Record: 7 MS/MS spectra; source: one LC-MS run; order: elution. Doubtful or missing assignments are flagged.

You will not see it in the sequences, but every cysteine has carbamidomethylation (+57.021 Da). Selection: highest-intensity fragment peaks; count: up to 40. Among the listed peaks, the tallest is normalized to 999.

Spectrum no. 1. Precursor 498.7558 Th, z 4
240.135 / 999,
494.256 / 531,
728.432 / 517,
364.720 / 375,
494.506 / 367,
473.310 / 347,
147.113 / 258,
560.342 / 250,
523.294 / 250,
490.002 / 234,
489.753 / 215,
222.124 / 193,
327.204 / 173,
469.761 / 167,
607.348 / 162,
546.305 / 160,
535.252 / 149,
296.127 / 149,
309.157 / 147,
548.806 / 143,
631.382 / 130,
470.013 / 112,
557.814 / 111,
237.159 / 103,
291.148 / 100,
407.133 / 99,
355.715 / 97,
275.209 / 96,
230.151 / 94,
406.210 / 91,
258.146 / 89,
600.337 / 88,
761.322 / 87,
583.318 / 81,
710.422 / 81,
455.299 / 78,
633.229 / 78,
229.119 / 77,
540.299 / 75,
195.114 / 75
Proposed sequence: KEPSTSVKPVS[Phospho]DPSPTKK 35%; else KEPSTS[Phospho]VKPVSDPSPTKK 20%; else KEPSTSVKPVSDPS[Phospho]PTKK 15%; else KEPS[Phospho]TSVKPVSDPSPTKK 10%
Identified fragments (best match): {"y1": 147.113, "y2": 275.209, "y4": 473.310, "y4^2": 237.159, "y5": 560.342, "b2": 258.146, "y4-18": 455.299, "b2-18": 240.135, "a2": 230.151, "a3": 327.204, "precursor-18^4": 494.256, "precursor-17^4": 494.506, "internal PSTSVK": 600.337}

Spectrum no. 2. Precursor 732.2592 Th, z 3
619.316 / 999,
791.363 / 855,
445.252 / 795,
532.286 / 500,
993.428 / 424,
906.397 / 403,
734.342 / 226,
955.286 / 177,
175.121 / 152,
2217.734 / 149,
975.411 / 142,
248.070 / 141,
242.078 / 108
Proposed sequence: MS[Phospho]TSHSDESCSDGDSSGGGVR 25%; else MSTSHS[Phospho]DESCSDGDSSGGGVR 25%; else MSTS[Phospho]HSDESCSDGDSSGGGVR 25%; else MST[Phospho]SHSDESCSDGDSSGGGVR 15%
Identified fragments (best match): {"y1": 175.121, "y5": 445.252, "y6": 532.286, "y7": 619.316, "y8": 734.342, "y9": 791.363, "y10": 906.397, "y11": 993.428, "b8": 955.286, "y11-18": 975.411, "internal SC": 248.070}

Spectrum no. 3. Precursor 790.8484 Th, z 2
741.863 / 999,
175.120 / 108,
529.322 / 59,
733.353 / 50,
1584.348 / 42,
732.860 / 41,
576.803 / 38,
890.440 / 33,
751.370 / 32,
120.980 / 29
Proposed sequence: SAGDLSCPPS[Phospho]PTRR 70%; else SAGDLS[Phospho]CPPSPTRR 15%
Identified fragments (best match): {"y1": 175.120, "y4": 529.322, "y7": 890.440, "y10-98^2": 576.803, "precursor-98^2": 741.863}

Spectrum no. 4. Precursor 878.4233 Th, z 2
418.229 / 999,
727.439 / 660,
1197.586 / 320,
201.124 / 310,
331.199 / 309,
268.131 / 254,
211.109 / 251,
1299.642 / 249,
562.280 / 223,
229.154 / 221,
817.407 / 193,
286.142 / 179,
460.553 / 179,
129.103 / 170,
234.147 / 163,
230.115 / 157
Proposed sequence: EVGATTSTTT[Phospho]PIVSPSK 30%; else EVGATTST[Phospho]TTPIVSPSK 20%; else EVGATTS[Phospho]TTTPIVSPSK 20%; else EVGATTSTT[Phospho]TPIVSPSK 15%
Identified fragments (best match): {"y2": 234.147, "y3": 331.199, "y4": 418.229, "y7": 727.439, "y11": 1197.586, "b3": 286.142, "y1-18": 129.103, "b2-18": 211.109, "b3-18": 268.131, "a2": 201.124, "internal GAT": 230.115}

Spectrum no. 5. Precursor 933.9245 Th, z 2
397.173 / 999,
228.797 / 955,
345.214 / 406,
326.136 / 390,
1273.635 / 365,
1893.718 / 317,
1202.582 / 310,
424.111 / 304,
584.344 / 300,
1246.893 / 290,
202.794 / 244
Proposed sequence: [Acetyl]-S[Phospho]DVAVAADTTETPAAPTK 90%
Monoisotopic mass: 1865.8296 Da
Order taken from the database: S1-V3, A4-V5, A7-T12, P13-A15, P16-K18
Identified fragments: {"y3": 345.214, "y6": 584.344, "y12": 1202.582, "y13": 1273.635, "b3": 424.111, "b3-98": 326.136, "b4-98": 397.173}

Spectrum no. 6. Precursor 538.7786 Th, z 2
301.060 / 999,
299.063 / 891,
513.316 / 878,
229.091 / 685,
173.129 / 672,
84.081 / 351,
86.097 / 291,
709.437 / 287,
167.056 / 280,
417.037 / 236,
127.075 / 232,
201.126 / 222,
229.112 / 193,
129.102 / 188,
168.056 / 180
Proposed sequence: SIS[Phospho]PVPQIR 75%; else S[Phospho]ISPVPQIR 15%
Identified fragments (best match): {"y4": 513.316, "y6": 709.437, "b2": 201.126, "a2": 173.129, "L/I immonium": 86.097}

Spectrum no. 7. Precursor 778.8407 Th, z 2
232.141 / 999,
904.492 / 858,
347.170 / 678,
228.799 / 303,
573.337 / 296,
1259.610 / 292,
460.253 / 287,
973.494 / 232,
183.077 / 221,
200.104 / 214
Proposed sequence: AQGDNS[Phospho]PSFLIDGR 99%
Monoisotopic mass: 1555.6668 Da
Order taken from the database: A1-Q2, G3-S6, P7-F9, G13-R14
Identified fragments: {"y2": 232.141, "y3": 347.170, "y4": 460.253, "y5": 573.337, "y8": 904.492, "b2": 200.104, "y12-98": 1259.610, "b2-17": 183.077}

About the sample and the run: The biological source of the sample is Caenorhabditis elegans. The sample: material: whole animals, neuronal proteins labelled by TurboID; genotype: pan-neuronal pkc-1(A160E) gain of function; pan-neuronal TurboID; time: young adult; extract: streptavidin-enriched proteins, phosphopeptides. Peptides were produced with trypsin as the protease. The instrument in this experiment was Q Exactive HF; ions were fragmented by HCD.